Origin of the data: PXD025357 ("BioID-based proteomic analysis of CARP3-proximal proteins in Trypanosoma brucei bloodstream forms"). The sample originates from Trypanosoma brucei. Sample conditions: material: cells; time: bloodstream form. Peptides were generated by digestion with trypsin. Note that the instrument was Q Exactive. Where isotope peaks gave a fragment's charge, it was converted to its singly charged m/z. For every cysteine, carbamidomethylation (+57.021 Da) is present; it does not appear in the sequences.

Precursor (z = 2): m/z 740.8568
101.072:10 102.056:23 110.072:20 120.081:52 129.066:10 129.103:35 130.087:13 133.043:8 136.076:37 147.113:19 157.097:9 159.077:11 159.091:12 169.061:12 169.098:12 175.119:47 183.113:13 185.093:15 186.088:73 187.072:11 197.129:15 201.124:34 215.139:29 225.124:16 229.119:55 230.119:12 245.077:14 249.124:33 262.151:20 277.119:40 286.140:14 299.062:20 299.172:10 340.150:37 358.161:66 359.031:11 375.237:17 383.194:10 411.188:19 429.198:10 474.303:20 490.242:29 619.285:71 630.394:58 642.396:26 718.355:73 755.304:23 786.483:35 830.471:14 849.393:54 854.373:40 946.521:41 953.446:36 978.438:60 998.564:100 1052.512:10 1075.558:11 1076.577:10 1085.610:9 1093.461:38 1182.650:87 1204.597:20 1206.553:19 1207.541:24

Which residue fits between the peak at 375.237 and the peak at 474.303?
A gap of 99.066 fits valine (V), residue mass 99.068.

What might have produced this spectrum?
FEEECGVGVVLSR
Estimated confidence: confident
Lower-ranked matches: none

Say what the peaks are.
| m/z | ion |
|---|---|
| 102.056 | imm(E) |
| 120.081 | imm(F) |
| 133.043 | imm(C(cam)) |
| 175.119 | y1 |
| 249.124 | a2 |
| 262.151 | y2 |
| 277.119 | b2 |
| 375.237 | y3 |
| 474.303 | y4 |
| 630.394 | y6 |
| 786.483 | y8 |
| 946.521 | y9 |
| 1075.558 | y10 |
| 1204.597 | y11 |

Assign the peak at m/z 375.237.
Peak at m/z 375.237, assigned y3: the last 3 residues (LSR), charge 1+.

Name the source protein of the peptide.
asparagine--tRNA ligase (Tb04.1H19.630, Q584F6), residues 185 to 197.